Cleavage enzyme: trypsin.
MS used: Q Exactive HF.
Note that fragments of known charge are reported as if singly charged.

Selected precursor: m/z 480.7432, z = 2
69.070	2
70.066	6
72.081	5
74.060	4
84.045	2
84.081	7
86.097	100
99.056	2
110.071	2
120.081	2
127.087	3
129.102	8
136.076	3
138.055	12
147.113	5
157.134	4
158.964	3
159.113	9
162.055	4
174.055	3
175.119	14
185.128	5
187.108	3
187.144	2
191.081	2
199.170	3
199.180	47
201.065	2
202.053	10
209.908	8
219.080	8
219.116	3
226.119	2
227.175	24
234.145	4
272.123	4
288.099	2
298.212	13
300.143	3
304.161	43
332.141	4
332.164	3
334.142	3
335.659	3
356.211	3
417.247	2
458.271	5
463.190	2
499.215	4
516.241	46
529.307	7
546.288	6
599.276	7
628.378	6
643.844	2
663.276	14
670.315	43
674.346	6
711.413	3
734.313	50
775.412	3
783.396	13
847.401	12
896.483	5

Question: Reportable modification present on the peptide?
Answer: Yes, modified as follows: oxidation on M4.

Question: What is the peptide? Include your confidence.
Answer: ILAM(+15.99)PDER, probability 99%

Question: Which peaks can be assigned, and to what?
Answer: {"175.119": "y1 +R", "304.161": "y2 +E", "516.241": "y4 +PD", "663.276": "y5 +M(+15.99)", "332.141": "y5++", "734.313": "y6 +A", "847.401": "y7 +L", "227.175": "b2 +IL", "298.212": "b3 +A", "499.215": "y4-NH3", "599.276": "y5-CH4SO", "300.143": "y5-CH4SO++", "670.315": "y6-CH4SO", "783.396": "y7-CH4SO", "199.180": "a2", "157.134": "internal LA-CO", "185.128": "internal LA", "219.080": "internal AM(+15.99)", "332.164": "internal LAM(+15.99)", "70.066": "Imm-P", "84.045": "Imm-E-H2O", "86.097": "Imm-L/I"}

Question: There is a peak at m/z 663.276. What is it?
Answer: Ion: y5. m/z: 663.276. Corresponds to the last 5 residues (MPDER), charge 1+.

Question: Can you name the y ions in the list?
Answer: y1, y2, y4, y5, y6 and y7.

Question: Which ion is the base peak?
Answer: The peak at m/z 86.097 is Imm-L/I: the immonium ion of leucine or isoleucine.

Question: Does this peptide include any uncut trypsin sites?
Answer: Zero missed sites.